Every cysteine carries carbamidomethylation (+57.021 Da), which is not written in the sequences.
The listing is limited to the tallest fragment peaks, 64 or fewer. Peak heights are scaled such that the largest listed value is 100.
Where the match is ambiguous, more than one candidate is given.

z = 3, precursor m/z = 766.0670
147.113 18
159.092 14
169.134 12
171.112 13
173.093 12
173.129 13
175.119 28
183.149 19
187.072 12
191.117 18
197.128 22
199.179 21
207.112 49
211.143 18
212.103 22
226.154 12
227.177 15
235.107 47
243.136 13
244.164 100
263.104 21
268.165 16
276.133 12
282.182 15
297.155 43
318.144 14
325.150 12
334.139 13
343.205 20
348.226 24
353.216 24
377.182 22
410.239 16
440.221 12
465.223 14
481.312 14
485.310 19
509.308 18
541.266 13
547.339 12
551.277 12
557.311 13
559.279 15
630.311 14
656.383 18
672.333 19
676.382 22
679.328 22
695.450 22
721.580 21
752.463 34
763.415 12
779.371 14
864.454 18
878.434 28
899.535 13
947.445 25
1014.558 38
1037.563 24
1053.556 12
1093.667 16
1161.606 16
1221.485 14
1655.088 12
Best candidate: AYTASLGETAVAFDFGPLAAVPK
Match confidence: probable
Elemental formula: C107H162N24O32
Monoisotopic mass: 2295.1787 Da
Precursor mass error: +0.2 ppm
Share of listed intensity explained: 38%
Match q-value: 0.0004
Protein's organism: Homo sapiens
Order taken from the database: A1-Y2, T3-F13, P17-L18, A19-V21
Identified fragments: y2 at 244.164; a2 at 207.112; b2 at 235.107; y10 at 1014.558; y8 at 752.463; b10-H2O at 947.445; internal PLAA at 353.216; y7 2+ at 348.226; y7 at 695.450; y5 at 485.310; y1 at 147.113; internal GPL at 268.165; internal PLA at 282.182; b3-H2O at 318.144; internal AFD at 334.139; y9 at 899.535; y2-H2O at 226.154

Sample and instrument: Sample from Homo sapiens. Recorded for this sample: material: cells; extract: streptavidin pull-down of biotinylated proteins. Proteolysis: trypsin. Spectra were acquired on Q Exactive HF. Multiply charged fragments may be listed at their singly charged m/z, since the data were charge-deconvoluted.